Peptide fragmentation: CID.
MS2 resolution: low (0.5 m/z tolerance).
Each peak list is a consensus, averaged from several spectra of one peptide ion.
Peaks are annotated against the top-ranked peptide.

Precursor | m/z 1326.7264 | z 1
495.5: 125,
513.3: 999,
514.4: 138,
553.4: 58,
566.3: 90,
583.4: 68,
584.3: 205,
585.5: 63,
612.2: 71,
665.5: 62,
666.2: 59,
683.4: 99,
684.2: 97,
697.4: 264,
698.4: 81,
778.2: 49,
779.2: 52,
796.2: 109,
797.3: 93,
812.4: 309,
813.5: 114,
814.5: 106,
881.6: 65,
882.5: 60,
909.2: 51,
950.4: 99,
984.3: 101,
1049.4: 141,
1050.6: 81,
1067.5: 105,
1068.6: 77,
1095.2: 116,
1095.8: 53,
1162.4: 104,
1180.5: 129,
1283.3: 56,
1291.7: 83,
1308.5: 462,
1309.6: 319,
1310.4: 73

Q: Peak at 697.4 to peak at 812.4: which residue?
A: The distance between the peaks is 115.0, which fits the residue mass of aspartate (D), 115.0.

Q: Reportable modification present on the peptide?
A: None to report.

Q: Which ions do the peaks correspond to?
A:
513.3	y5
514.4	y5+i
584.3	y6
612.2	b6-H2O
697.4	y7
698.4	y7+i
796.2	b8-H2O
812.4	y8
813.5	y8+i
950.4	b10-H2O
1049.4	b11-H2O
1050.6	b11-H2O+i
1067.5	b11
1068.6	b11+i
1162.4	b12-H2O
1180.5	b12

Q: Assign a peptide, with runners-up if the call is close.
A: ITQGDDLAPGVLK
Estimated probability: 0.99
Alternatives: -

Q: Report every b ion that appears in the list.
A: b11 and b12.